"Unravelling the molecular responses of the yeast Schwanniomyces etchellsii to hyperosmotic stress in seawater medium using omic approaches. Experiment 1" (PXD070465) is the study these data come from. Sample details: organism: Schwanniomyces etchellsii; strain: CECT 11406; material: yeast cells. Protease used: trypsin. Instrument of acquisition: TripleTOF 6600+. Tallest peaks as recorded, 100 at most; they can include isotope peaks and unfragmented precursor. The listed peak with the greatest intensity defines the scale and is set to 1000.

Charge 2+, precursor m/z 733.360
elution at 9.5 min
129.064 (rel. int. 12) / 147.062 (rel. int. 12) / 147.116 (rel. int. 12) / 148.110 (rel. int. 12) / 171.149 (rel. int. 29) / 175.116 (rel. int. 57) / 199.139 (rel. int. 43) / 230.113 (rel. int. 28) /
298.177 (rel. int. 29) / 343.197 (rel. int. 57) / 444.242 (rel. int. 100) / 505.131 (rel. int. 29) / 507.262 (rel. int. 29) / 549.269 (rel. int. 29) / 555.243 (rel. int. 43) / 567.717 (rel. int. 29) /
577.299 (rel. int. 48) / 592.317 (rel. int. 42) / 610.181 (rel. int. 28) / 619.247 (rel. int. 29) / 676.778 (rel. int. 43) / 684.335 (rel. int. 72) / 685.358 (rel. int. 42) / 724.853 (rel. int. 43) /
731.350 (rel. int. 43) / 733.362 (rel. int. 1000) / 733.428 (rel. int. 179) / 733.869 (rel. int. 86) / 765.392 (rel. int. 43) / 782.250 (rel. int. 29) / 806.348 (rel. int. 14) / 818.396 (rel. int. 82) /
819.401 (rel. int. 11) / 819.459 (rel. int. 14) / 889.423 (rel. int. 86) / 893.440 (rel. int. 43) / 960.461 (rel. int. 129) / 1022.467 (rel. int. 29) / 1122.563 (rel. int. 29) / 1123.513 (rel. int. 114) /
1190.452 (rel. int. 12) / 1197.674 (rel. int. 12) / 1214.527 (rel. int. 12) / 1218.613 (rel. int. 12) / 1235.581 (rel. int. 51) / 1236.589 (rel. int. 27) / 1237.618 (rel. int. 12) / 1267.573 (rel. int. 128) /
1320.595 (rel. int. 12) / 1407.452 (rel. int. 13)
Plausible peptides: {"VVGSYAASSAEPEAK": 0.99}
Mods: none; Calculated mass: 1464.7096 Da; Share of listed intensity explained: 66%; Cleavages seen: 8 of 14; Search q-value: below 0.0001; Residues whose order the peaks leave open: G3-S4, S9-A10, P12-K15
Fragment matches:
  171.149 a2
  230.113 int AAS
  343.197 b4
  444.242 y4
  577.299 b6
  724.853 precursor-NH3++
  731.350 y7
  733.362 precursor++
  733.869 precursor++ 13C
  818.396 y8
  819.401 y8 13C
  889.423 y9
  893.440 b10
  960.461 y10
  1022.467 b11
  1123.513 y11
  1267.573 y13